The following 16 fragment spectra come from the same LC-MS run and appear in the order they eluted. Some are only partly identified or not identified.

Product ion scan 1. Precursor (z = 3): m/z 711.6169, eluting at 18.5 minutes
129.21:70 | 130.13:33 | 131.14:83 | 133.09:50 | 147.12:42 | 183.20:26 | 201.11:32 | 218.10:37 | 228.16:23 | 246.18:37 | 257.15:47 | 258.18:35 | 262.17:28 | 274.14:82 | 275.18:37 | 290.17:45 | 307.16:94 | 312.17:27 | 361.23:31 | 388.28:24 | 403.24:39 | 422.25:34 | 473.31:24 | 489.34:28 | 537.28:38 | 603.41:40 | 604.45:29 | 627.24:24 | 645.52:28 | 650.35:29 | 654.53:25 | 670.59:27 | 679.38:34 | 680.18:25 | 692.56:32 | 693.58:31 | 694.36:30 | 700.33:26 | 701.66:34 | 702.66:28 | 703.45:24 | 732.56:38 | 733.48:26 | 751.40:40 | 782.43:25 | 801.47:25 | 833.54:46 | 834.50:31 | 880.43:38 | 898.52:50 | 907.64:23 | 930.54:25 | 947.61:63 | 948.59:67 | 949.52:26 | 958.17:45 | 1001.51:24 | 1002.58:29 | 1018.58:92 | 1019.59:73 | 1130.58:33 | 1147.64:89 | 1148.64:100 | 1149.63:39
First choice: GC[Carbamidomethyl]TTDKHC[Carbamidomethyl]YEETLDDC[Carbamidomethyl]K via the M+1 peak
Estimated probability: 0.99
Also possible: -
Stretches of unproven order: T4-E10
Fragment assignments: y1 = 147.12, b2 = 218.10, y2 = 307.16, y3 = 422.25, y4 = 537.28, b10(2+) = 627.24, y5 = 650.35, y16(3+) = 692.56, y6 = 751.40, b7-H2O = 782.43, y7 = 880.43, y14(2+) = 907.64, y15(2+) = 958.17

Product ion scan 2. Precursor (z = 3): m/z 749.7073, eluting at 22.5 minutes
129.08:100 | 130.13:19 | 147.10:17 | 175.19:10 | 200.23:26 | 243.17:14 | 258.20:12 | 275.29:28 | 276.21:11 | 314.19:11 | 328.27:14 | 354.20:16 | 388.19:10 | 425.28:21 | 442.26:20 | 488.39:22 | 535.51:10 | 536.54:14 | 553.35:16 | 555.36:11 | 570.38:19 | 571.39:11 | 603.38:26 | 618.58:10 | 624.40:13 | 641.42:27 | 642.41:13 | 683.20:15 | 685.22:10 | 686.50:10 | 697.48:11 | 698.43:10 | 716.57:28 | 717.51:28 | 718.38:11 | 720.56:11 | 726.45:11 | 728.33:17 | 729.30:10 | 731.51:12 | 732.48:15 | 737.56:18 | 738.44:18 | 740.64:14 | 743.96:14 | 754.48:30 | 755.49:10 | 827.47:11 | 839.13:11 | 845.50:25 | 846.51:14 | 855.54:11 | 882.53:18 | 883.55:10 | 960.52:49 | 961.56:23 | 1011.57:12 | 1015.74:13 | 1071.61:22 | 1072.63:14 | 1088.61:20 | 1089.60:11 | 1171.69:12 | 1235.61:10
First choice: AKQNQALQEM[Oxidation]QDELDNVKK via the M+1 peak
Estimated probability: 0.99
Also possible: -
Stretches of unproven order: A1-K2, N16-V17
Fragment assignments: y1-H2O = 129.08, y1 = 147.10, b2 = 200.23, y2-NH3 = 258.20, y2 = 275.29, b3 = 328.27, b4-NH3 = 425.28, b4 = 442.26, y4 = 488.39, b5-NH3 = 553.35, b5 = 570.38, y5 = 603.38, y10(2+) = 618.58, b6-NH3 = 624.40, b6 = 641.42, b6+i = 642.41, y11(2+) or y17(3+) = 683.20, y6 = 716.57, a7 = 726.45, b7 = 754.48, b7+i = 755.49, y7-H2O = 827.47, y14(2+) = 839.13, y7 = 845.50, y7+i = 846.51, b8 = 882.53, b8+i = 883.55, y8 = 960.52, y8+i = 961.56, b9 = 1011.57, y9-NH3 = 1071.61, y9-NH3+i = 1072.63, y9 = 1088.61, y9+i = 1089.60, y10 = 1235.61

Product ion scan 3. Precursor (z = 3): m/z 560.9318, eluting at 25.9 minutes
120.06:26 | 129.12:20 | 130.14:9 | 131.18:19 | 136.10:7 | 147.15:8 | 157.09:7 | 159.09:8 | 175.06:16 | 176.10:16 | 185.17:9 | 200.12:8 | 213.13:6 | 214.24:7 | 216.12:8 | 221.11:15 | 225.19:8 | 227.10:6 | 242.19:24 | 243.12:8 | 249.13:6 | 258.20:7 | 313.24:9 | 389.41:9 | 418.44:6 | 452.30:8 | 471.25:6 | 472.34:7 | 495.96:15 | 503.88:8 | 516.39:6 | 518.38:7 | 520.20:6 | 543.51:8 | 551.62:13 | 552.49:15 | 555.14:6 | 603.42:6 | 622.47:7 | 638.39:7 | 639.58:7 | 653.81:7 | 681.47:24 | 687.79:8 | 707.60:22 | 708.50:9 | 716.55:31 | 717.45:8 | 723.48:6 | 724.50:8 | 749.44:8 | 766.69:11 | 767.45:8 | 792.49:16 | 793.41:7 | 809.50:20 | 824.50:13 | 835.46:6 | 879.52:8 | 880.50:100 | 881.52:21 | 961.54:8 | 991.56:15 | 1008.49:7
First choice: FTGPSNDHTTGLGYGR via the M+1 peak
Estimated probability: 0.99
Also possible: -
Stretches of unproven order: P4-D7, G11-L12, G13-G15
Fragment assignments: imm(F) = 120.06, imm(Y) = 136.10, y1-H2O = 157.09, y1 = 175.06, a2 = 221.11, b2 = 249.13, y4 = 452.30, y6 = 622.47, y13(2+) = 687.79, y14(2+) = 716.55, y7 = 723.48, y15(2+) = 766.69, y8 = 824.50, y9 = 961.54

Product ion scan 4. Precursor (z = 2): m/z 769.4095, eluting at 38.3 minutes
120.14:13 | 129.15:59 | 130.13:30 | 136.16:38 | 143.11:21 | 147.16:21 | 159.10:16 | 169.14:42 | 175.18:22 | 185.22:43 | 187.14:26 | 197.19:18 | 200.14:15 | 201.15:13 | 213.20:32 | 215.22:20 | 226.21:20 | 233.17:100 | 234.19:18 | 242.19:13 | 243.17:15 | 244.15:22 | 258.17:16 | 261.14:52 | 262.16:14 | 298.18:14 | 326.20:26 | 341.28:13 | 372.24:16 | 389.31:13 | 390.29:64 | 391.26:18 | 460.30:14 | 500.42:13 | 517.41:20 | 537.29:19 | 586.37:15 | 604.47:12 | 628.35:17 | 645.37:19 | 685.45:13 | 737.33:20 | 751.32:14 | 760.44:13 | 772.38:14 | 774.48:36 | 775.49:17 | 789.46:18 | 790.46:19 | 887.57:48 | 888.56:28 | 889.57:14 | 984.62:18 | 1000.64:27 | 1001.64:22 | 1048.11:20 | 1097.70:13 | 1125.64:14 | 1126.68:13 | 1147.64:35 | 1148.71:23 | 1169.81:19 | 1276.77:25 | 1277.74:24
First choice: M[Oxidation]IEFLLEQGANKK via the M+1 peak
Estimated probability: 0.99
Also possible: -
Stretches of unproven order: M1-I2, N11-K12
Fragment assignments: y1-H2O = 129.15, y1 = 147.16, a2 = 233.17, b2-H2O = 243.17, b2 = 261.14, b3-H2O or y3-NH3 = 372.24, y3 = 389.31, b3 = 390.29, b3+i = 391.26, y4 = 460.30, y5 = 517.41, b4 = 537.29, y6 = 645.37, y7 = 774.48, y7+i = 775.49, y8 = 887.57, y8+i = 888.56, y9 = 1000.64, y9+i = 1001.64, y10 = 1147.64, y11 = 1276.77, y11+i = 1277.74

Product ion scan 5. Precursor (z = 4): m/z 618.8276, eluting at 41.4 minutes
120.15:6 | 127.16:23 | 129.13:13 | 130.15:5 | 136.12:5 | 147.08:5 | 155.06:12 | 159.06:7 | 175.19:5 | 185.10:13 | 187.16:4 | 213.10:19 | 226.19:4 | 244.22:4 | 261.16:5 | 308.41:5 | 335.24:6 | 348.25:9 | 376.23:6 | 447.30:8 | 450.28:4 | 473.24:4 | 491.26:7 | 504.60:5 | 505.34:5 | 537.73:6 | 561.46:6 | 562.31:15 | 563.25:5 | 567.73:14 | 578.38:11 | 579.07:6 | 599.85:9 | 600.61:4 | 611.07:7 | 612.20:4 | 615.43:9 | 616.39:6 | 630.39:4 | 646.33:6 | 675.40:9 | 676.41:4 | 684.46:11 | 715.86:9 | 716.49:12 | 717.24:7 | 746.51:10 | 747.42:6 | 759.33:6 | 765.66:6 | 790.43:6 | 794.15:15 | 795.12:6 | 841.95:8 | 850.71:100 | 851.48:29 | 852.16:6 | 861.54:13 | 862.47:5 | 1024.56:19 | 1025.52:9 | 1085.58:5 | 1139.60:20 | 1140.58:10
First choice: GSNYGTSKDEVIVLAAHIDTPKR via the M+1 peak
Estimated probability: 0.40
Also possible: -
Fragment assignments: b2-H2O = 127.16, imm(Y) = 136.12, y1 = 175.19, b6-H2O = 562.31, y11(2+) = 611.07, y19(3+) = 684.46

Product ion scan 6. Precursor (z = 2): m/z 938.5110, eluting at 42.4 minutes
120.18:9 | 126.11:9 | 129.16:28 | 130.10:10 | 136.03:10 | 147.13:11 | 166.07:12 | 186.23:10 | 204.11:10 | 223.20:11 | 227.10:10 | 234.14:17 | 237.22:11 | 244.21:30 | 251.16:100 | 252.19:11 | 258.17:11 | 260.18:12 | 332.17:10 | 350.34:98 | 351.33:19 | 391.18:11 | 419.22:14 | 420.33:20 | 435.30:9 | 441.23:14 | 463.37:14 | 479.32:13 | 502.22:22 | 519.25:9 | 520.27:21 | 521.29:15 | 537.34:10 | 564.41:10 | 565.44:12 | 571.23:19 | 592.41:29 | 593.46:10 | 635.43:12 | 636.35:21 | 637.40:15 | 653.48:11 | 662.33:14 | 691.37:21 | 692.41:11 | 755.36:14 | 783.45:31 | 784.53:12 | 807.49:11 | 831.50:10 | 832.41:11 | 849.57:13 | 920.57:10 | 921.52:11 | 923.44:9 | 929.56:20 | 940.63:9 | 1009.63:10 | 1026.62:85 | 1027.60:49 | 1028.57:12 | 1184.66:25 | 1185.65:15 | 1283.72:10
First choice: LHVIEVGTPPAGNQAFPK via the M+1 peak
Estimated probability: 0.98
Also possible: -
Stretches of unproven order: L1-H2, G7-T8, A11-A15
Fragment assignments: imm(F) = 120.18, y1-H2O = 129.16, y1 = 147.13, a2 = 223.20, y2 = 244.21, b2 = 251.16, b3-H2O = 332.17, b3 = 350.34, b3+i = 351.33, y3 = 391.18, a4 = 435.30, b4 = 463.37, a5 or y11(2+) = 564.41, b5 = 592.41, b5+i = 593.46, b6 = 691.37, b6+i = 692.41, b8-H2O = 831.50, y8 = 832.41, b8 = 849.57, y9 = 929.56, y10 = 1026.62, y10+i = 1027.60, y12 = 1184.66, y12+i = 1185.65, y13 = 1283.72

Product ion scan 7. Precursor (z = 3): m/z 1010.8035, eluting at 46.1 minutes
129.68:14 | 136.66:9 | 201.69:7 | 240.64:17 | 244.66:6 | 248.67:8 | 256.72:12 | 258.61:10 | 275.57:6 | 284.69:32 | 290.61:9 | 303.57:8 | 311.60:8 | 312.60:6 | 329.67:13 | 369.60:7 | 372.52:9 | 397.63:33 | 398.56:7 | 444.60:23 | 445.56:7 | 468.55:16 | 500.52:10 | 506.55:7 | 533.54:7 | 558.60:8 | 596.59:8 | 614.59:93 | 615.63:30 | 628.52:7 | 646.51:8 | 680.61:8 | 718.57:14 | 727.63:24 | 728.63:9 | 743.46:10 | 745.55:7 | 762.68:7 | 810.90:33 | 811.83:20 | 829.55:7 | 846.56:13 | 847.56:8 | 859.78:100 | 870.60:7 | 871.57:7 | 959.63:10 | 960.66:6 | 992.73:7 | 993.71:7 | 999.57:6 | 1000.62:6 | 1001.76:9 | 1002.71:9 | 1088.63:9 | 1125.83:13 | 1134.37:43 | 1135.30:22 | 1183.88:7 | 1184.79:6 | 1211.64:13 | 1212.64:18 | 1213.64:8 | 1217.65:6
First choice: LSGVGSYVPNC[Carbamidomethyl]KQDGSYEEIQC[Carbamidomethyl]NPVTK via the M+1 peak
Estimated probability: 0.75
Also possible: LSGVGSYVPN[Deamidated]C[Carbamidomethyl]KQDGSYEEIQC[Carbamidomethyl]NPVTK 0.15
Fragment assignments under the best match: y4 = 444.60, y4+i = 445.56, y5 = 558.60, b7-H2O = 646.51, y6 = 718.57, b8-H2O = 745.55, y7-NH3 = 829.55, y7 = 846.56, y7+i = 847.56, y8 = 959.63, y8+i = 960.66, y9 = 1088.63, y19(2+) = 1134.37, y20(2+) = 1183.88, y10 = 1217.65

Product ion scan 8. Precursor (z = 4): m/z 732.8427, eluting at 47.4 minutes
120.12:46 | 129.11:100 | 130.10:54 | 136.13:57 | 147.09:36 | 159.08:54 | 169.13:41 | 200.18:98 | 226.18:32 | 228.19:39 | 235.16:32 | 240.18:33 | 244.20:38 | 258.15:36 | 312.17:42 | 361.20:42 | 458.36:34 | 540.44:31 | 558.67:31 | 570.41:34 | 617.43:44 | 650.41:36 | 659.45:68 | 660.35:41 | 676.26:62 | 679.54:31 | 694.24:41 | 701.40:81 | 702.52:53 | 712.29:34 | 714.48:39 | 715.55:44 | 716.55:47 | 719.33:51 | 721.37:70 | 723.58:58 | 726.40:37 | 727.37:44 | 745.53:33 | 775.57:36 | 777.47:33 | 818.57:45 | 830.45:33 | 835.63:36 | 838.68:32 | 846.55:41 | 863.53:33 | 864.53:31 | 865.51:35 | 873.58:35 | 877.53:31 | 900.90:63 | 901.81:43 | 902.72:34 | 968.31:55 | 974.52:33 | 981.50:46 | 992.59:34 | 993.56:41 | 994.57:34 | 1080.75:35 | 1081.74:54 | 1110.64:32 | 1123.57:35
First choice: NIPVDVEPQKDGTYAC[Carbamidomethyl]FYEPKDEGR via the M+1 peak
Estimated probability: 0.99
Also possible: -
Stretches of unproven order: N1-I2, P3-Q9, K10-G12, T13-F17, P20-D22, E23-R25
Fragment assignments: imm(F) = 120.12, imm(Y) = 136.13, a2 = 200.18, b2 = 228.19, y3 = 361.20, y6 = 701.40, y13(2+) = 818.57, y7 = 830.45, y16(2+) or b17(2+) = 968.31, b9 = 992.59, y8 = 993.56

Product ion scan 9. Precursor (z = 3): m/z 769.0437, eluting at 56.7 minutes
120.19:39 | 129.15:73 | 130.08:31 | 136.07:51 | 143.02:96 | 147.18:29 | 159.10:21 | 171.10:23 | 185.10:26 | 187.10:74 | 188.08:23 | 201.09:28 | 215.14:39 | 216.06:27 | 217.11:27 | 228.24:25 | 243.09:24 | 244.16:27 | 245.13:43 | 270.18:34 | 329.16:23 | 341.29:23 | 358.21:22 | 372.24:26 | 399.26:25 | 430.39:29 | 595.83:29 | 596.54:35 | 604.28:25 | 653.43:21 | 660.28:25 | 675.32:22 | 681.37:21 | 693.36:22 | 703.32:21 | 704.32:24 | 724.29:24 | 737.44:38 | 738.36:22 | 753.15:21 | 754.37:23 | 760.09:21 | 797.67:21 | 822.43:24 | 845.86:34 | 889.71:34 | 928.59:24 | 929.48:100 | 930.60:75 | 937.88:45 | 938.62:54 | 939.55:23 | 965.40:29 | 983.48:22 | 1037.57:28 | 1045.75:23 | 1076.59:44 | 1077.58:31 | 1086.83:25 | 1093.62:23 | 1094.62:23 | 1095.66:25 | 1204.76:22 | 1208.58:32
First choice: DVNTPSPFIEKFPEVEGEGGR via the M+1 peak
Estimated probability: 0.99
Also possible: -
Stretches of unproven order: D1-V2, I9-E10, P13-E14, E16-R21
Fragment assignments: imm(F) = 120.19, a2 = 187.10, b2 = 215.14, b3 = 329.16, b4 = 430.39, y6 = 604.28, b7-H2O = 693.36, y7 = 703.32, y13(2+) = 724.29, y14(2+) = 797.67, y15(2+) = 845.86, y16(2+) = 889.71, y9 = 929.48, y9+i = 930.60, y17(2+) = 937.88, y19(2+) = 1045.75, y10 = 1076.59, y10+i = 1077.58, y11 = 1204.76

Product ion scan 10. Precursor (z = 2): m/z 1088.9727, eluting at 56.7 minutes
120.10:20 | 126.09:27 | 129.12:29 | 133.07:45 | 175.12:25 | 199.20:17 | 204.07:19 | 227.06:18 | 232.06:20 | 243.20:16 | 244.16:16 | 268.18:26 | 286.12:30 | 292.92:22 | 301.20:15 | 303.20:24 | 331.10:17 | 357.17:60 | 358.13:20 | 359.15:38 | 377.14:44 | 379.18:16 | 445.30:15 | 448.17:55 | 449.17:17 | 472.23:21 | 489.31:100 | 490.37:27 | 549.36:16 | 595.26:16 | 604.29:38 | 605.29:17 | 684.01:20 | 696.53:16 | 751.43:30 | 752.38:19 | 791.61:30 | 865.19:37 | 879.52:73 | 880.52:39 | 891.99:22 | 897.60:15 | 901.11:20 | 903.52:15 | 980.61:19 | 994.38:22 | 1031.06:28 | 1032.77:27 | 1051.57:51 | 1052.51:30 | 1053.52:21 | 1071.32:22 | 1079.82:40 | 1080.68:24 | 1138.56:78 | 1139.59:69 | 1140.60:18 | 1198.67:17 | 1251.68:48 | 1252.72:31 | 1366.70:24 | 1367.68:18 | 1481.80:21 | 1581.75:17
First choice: DTC[Carbamidomethyl]AFTNDLSGDKFDWQR via the M+1 peak
Estimated probability: 0.99
Also possible: -
Stretches of unproven order: T6-N7
Fragment assignments: imm(F) = 120.10, y1 = 175.12, b2-H2O = 199.20, y2 = 303.20, b3-H2O = 359.15, b3 = 377.14, b4 = 448.17, b4+i = 449.17, y3-NH3 = 472.23, y3 = 489.31, y3+i = 490.37, b5 = 595.26, y4 = 604.29, y4+i = 605.29, y11(2+) = 684.01, y5 = 751.43, y5+i = 752.38, y13(2+) = 791.61, y14(2+) = 865.19, y6 = 879.52, y6+i = 880.52, y16(2+) = 980.61, y7 = 994.38, y17(2+) = 1031.06, y8 = 1051.57, y8+i = 1052.51, precursor-H2O(2+) = 1079.82, y9 = 1138.56, y9+i = 1139.59, y10 = 1251.68, y10+i = 1252.72, y11 = 1366.70, y11+i = 1367.68, y13 = 1581.75

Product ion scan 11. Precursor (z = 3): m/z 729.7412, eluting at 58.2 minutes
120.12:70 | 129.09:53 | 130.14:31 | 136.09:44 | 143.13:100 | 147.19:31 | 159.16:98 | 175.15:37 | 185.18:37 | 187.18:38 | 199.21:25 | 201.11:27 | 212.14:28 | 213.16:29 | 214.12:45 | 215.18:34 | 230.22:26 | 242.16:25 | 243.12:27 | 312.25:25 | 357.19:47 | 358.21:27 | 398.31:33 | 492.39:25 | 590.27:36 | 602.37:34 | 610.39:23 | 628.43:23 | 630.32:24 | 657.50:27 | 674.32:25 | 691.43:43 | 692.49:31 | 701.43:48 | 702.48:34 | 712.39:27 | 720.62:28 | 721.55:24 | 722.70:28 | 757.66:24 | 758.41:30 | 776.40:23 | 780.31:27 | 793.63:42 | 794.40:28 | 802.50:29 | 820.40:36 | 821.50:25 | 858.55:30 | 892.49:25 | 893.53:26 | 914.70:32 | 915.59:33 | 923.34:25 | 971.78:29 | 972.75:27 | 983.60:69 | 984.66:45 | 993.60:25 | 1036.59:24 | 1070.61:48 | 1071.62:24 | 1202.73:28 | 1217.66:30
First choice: SVQTLVVLEFSPNAPEVTKK via the M+1 peak
Estimated probability: 0.90
Also possible: -
Stretches of unproven order: S1-V2, Q3-V6, V7-L8, P12-A14, P15-K19
Fragment assignments: imm(F) = 120.12, y1-H2O = 129.09, y1 = 147.19, a2 = 159.16, b2 = 187.18, y9(2+) = 492.39, b11(2+) = 602.37, b6-H2O = 610.39, b6 = 628.43, y12(2+) = 674.32, y6 = 701.43, y14(2+) = 780.31, y9 = 983.60, y9+i = 984.66, y10 = 1070.61, y10+i = 1071.62, y11 = 1217.66

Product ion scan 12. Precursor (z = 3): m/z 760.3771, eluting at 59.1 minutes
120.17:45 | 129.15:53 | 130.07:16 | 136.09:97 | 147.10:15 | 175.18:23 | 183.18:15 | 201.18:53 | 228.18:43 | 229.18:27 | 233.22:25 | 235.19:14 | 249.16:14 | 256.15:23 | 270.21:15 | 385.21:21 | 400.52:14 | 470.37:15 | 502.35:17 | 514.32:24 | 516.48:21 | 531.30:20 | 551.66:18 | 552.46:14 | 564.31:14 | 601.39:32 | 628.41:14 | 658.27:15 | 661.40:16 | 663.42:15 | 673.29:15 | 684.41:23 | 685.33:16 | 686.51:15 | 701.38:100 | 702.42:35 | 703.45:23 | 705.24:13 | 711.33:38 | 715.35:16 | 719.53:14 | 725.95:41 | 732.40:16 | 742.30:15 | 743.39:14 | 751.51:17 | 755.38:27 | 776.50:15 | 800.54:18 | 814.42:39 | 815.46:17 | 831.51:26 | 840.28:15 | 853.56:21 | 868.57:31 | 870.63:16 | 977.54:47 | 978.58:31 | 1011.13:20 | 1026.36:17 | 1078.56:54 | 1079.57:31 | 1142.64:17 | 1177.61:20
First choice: [Carbamidomethyl]-VVEESPGIYAVTYIPNEEGR
Estimated probability: 0.60
Also possible: -
Fragment assignments: a1 = 129.15, imm(Y) = 136.09, y1 = 175.18, a2 = 228.18, b2 = 256.15, b3 = 385.21, b4 = 514.32, b11(2+) or b5 = 601.39, y6 = 701.38, y6+i = 702.42, b7 = 755.38, y7 = 814.42, y7+i = 815.46, y15(2+) = 840.28, b8 = 868.57, y8 = 977.54, y8+i = 978.58, y9 = 1078.56, y9+i = 1079.57, y10 = 1177.61

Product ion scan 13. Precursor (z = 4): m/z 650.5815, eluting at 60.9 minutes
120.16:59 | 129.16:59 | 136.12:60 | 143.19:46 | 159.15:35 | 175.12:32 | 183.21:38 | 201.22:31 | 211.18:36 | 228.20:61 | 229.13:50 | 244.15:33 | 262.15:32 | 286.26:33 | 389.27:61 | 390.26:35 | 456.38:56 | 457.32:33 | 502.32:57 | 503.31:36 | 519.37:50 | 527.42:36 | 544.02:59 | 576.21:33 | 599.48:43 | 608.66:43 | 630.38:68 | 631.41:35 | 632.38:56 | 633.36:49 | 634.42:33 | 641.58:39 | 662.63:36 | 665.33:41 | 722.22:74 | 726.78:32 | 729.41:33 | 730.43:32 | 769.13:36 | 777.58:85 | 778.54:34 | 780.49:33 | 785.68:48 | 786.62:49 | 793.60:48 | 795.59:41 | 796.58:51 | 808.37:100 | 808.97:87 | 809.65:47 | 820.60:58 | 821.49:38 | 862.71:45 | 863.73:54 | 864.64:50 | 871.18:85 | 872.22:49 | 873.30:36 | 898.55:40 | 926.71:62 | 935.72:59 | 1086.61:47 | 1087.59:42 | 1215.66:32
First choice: M[Oxidation]LQLQVEGLQNLESTLEEHKDK via the M+1 peak
Estimated probability: 0.90
Also possible: M[Oxidation]LQLQVEGLQN[Deamidated]LESTLEEHKDK 0.10
Stretches of unproven order: M1-Q3, G8-Q10, S14-T15, L16-E18, H19-K20, D21-K22
Fragment assignments under the best match: a1 = 120.16, y1-H2O = 129.16, y2 = 262.15, b3 = 389.27, b4 = 502.32, y4 = 527.42, b5 = 630.38, b5+i = 631.41, y11(2+) = 665.33, y12(2+) = 722.22, b6 = 729.41, y15(2+) = 871.18, y7 = 898.55, y16(2+) = 935.72, y9 = 1086.61, y10 = 1215.66

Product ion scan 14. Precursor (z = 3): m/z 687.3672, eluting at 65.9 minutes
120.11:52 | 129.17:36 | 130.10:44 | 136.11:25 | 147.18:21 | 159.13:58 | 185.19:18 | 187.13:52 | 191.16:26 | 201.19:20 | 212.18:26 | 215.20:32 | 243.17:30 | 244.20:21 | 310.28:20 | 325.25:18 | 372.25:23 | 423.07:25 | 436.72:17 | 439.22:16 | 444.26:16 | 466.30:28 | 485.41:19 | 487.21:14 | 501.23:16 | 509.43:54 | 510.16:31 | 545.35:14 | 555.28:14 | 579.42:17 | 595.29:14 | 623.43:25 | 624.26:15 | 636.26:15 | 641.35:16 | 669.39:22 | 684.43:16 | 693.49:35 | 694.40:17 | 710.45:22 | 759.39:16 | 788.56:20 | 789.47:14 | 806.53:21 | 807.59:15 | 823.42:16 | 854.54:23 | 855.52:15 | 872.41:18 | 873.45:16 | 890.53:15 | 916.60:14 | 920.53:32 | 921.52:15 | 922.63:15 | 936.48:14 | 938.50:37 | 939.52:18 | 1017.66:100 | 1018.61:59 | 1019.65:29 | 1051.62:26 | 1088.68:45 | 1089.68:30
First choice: IEEINSWVAPNINLGVYK via the M+1 peak
Estimated probability: 0.99
Also possible: -
Stretches of unproven order: I1-E2, N5-W7, G15-V16
Fragment assignments: y1-H2O = 129.17, y1-NH3 = 130.10, imm(Y) = 136.11, y1 = 147.18, imm(W) = 159.13, a2 = 215.20, b2 = 243.17, y2 = 310.28, b3 = 372.25, y4 = 466.30, b4 = 485.41, y9(2+) = 509.43, y5 = 579.42, b6-NH3 = 669.39, y6 = 693.49, y6+i = 694.40, y7 = 806.53, b7-H2O = 854.54, b7-H2O+i = 855.52, b7 = 872.41, y8 = 920.53, y8+i = 921.52, y9 = 1017.66, y9+i = 1018.61, y10 = 1088.68, y10+i = 1089.68

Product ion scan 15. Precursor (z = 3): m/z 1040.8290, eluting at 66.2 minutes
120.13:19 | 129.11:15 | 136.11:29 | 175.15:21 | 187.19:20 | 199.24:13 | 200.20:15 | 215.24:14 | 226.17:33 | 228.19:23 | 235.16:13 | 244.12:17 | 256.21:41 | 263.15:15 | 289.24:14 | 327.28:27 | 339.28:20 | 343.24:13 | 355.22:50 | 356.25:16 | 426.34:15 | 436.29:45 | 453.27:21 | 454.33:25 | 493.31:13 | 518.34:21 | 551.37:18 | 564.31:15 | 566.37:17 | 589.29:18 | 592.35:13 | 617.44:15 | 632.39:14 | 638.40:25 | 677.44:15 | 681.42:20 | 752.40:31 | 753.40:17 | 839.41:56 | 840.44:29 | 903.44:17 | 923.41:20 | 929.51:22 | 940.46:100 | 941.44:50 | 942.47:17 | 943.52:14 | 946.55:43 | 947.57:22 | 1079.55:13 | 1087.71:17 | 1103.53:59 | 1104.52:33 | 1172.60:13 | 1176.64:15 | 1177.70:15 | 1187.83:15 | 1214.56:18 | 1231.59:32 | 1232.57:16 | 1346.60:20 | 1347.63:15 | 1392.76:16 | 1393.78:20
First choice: VGVVVYSNQPQINIDFDQYTSNSDFNR via the M+1 peak
Estimated probability: 0.98
Also possible: -
Stretches of unproven order: V1-V3, S7-Q9, P10-F16
Fragment assignments: imm(F) = 120.13, a2 = 129.11, imm(Y) = 136.11, y1 = 175.15, a3 = 228.19, b3 = 256.21, y2 = 289.24, a4 = 327.28, b4 = 355.22, b4+i = 356.25, a5 = 426.34, y3 = 436.29, b5 = 454.33, y4 = 551.37, b6 = 617.44, y5 = 638.40, y6 = 752.40, y6+i = 753.40, y7 = 839.41, y7+i = 840.44, y8-NH3 = 923.41, b9-NH3 = 929.51, y8 = 940.46, y8+i = 941.44, b9 = 946.55, b9+i = 947.57, y18(2+) = 1087.71, y9 = 1103.53, y9+i = 1104.52, y10-NH3 = 1214.56, y10 = 1231.59, y10+i = 1232.57, y11 = 1346.60, y11+i = 1347.63

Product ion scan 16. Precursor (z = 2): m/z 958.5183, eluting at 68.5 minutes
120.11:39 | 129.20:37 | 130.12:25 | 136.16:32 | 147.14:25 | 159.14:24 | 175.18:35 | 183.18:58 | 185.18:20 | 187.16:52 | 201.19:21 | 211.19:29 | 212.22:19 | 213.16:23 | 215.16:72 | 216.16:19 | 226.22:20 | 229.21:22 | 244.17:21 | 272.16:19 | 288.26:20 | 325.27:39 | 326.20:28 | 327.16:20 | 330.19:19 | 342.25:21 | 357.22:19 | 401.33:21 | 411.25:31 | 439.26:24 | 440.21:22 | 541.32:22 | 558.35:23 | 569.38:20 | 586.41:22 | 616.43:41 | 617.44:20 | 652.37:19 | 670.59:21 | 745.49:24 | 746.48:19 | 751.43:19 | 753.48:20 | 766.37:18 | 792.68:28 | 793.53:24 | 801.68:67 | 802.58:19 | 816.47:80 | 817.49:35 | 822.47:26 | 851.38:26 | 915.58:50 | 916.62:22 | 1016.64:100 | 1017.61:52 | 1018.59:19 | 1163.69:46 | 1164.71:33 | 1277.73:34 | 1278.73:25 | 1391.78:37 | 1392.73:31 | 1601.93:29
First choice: DVVPLNNFTVAESQILR via the M+1 peak
Estimated probability: 0.99
Also possible: -
Stretches of unproven order: D1-V2, S13-Q14
Fragment assignments: imm(F) = 120.11, y1 = 175.18, a2 = 187.16, b2 = 215.16, y2 = 288.26, y3 = 401.33, b4 = 411.25, y5 = 616.43, y5+i = 617.44, y6 = 745.49, y14-H2O(2+) = 792.68, y14(2+) = 801.68, y7 = 816.47, y7+i = 817.49, y8 = 915.58, y8+i = 916.62, y9 = 1016.64, y9+i = 1017.61, y10 = 1163.69, y10+i = 1164.71, y11 = 1277.73, y11+i = 1278.73, y12 = 1391.78, y12+i = 1392.73, y14 = 1601.93

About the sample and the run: Sample organism: Exaiptasia diaphana. The sample: material: host tissue fraction (symbionts removed). The digestion used trypsin. The measurements used Orbitrap Fusion Lumos as the mass spectrometer and HCD for fragmentation. Low-resolution MS/MS; allow 0.5 m/z on fragment masses.